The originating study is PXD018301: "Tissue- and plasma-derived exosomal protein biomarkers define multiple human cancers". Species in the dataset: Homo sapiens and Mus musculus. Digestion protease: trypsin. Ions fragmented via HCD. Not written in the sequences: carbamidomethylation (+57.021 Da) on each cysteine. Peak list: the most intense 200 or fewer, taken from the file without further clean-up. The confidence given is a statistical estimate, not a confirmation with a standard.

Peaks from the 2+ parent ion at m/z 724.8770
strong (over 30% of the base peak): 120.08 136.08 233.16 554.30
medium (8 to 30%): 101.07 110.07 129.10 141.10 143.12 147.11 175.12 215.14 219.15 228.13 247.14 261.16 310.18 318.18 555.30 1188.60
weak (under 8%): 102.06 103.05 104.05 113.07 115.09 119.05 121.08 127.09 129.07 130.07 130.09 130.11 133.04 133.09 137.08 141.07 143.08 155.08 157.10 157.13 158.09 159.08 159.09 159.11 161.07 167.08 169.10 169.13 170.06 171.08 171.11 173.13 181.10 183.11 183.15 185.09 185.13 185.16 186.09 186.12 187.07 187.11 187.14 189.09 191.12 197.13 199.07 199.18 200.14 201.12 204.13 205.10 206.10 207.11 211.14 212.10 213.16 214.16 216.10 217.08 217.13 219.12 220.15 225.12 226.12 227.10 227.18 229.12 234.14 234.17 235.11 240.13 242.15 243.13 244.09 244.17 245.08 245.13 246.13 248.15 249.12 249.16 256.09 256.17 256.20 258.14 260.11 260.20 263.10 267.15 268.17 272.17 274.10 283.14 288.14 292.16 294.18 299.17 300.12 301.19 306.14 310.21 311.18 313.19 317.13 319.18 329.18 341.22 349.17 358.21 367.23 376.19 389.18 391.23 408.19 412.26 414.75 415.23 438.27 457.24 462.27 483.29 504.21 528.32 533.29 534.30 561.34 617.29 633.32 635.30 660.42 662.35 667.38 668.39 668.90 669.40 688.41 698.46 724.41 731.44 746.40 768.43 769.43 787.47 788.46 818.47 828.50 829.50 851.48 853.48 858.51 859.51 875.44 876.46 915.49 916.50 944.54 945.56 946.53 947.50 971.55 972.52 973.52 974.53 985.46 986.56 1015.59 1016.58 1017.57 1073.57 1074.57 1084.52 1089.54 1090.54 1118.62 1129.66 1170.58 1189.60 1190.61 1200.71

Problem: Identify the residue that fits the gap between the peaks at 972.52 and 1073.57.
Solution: The interval measures 101.05 and matches threonine (T), residue mass 101.05.

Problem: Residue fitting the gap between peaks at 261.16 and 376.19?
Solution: The match is aspartate (D): gap 115.03, residue mass 115.03.

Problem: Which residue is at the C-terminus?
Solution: Lysine (K)

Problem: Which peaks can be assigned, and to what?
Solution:
* 147.11 = y(1) +K
* 310.18 = y(2) +Y
* 457.24 = y(3) +F
* 554.30 = y(4) +P
* 667.38 = y(5) +L
* 768.43 = y(6) +T
* 915.49 = y(7) +F
* 972.52 = y(8) +G
* 1073.57 = y(9) +T
* 1188.60 = y(10) +D
* 261.16 = b(2) +FI
* 376.19 = b(3) +D
* 129.10 = y(1)-H2O
* 130.09 = y(1)-NH3
* 292.16 = y(2)-H2O
* 1170.58 = y(10)-H2O
* 233.16 = a(2)
* 141.07 = internal-TG-H2O
* 159.08 = internal-TG
* 183.15 = internal-LP-CO
* 187.14 = internal-TL-CO
* 189.09 = internal-DT-CO
* 197.13 = internal-TL-H2O
* 199.07 = internal-DT-H2O
* 201.12 = internal-ID-CO
* 205.10 = internal-GF
* 211.14 = internal-LP
* 215.14 = internal-TL
* 217.08 = internal-DT
* 217.13 = internal-PF-CO
* 229.12 = internal-ID
* 245.13 = internal-PF
* 249.12 = internal-FT
* 256.09 = internal-DTG-H2O
* 274.10 = internal-DTG
* 288.14 = internal-TGF-H2O
* 306.14 = internal-TGF
* 408.19 = internal-PFY
* 120.08 = imm(F)
* 136.08 = imm(Y)
* 121.08 = imm(F) isotope
* 130.11 = y(1)-H2O isotope
* 137.08 = imm(Y) isotope
* 234.17 = a(2) isotope
* 555.30 = y(4) isotope
* 668.39 = y(5) isotope
* 769.43 = y(6) isotope
* 916.50 = y(7) isotope
* 973.52 = y(8) isotope
* 974.53 = y(8) 2nd isotope
* 1074.57 = y(9) isotope
* 1189.60 = y(10) isotope
* 1190.61 = y(10) 2nd isotope

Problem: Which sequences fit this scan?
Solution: FIDTGFTLPFYK
Match probability: 99%

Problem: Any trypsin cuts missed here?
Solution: None.

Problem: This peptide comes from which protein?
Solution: NEDD4-like E3 ubiquitin-protein ligase WWP2 (WWP2, O00308, Homo sapiens), residues 621 to 632; the same sequence is also encoded elsewhere (other genes: 1).

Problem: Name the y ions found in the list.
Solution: y1, y2, y3, y4, y5, y6, y7, y8, y9 and y10.

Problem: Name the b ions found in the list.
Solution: b2 and b3.